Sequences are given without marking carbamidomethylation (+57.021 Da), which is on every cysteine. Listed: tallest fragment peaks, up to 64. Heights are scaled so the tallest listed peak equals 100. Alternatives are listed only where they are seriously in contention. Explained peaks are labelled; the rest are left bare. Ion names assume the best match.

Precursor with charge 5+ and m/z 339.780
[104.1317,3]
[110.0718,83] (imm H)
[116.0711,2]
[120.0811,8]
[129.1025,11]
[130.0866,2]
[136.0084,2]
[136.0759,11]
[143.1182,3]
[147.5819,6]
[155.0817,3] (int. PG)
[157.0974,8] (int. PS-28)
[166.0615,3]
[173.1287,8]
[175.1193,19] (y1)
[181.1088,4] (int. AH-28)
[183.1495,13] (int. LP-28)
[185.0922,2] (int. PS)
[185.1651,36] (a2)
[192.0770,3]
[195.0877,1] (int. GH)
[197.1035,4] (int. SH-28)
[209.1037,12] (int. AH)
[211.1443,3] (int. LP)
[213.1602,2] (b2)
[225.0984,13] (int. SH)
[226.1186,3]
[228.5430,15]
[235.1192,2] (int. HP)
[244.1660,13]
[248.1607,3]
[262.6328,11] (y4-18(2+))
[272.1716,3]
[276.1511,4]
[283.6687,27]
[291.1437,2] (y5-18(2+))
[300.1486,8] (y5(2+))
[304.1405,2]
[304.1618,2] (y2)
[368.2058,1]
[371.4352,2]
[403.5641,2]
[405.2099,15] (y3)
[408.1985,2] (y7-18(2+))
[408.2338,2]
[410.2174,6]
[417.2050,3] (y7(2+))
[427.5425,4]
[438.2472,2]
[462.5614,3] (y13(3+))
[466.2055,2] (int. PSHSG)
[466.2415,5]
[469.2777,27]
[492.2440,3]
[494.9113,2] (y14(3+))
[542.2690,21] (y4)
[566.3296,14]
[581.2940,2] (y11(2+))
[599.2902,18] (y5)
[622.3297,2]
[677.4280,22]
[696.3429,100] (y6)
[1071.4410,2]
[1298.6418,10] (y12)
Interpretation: VLPSHSGIAHPGHTER
How sure: high, 99%
Modifications: none
Precursor neutral mass: 1693.864 Da
Residues the ladder does not order: V1-L2, S6-A9

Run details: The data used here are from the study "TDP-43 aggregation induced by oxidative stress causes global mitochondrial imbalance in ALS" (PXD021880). The sample under study is from Mus musculus. Peptides were generated by digestion with trypsin. What were the spectra measured on? Q Exactive HF. Charge deconvolution was applied to those fragments whose charge was readable.